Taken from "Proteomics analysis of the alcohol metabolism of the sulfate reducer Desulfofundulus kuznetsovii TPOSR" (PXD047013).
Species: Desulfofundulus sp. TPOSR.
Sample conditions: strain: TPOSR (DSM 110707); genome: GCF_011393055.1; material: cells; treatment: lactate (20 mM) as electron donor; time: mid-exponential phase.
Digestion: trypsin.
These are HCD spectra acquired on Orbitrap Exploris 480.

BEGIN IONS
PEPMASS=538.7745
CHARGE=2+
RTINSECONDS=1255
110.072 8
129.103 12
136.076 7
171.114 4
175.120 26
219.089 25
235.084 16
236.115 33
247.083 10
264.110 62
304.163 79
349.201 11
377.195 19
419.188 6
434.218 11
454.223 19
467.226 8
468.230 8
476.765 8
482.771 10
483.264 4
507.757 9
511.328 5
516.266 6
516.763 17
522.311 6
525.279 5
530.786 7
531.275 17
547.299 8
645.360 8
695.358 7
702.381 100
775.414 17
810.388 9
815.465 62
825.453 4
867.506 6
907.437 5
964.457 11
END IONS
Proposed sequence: LGPDNIYER
Estimated confidence: strong, 95%
Precursor error: +4.3 ppm | Matched intensity: 18% | Backbone bonds with an ion: 4 of 8 | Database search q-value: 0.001 | Source protein: Adenylylsulfate reductase subunit A (SAMN02745219_03058, A0A1M6L506) | Cleavage: one end was not made by the enzyme
Labelled peaks: 175.120 y1 | 304.163 y2 | 467.226 y3 | 171.114 b2 | 136.076 immonium Y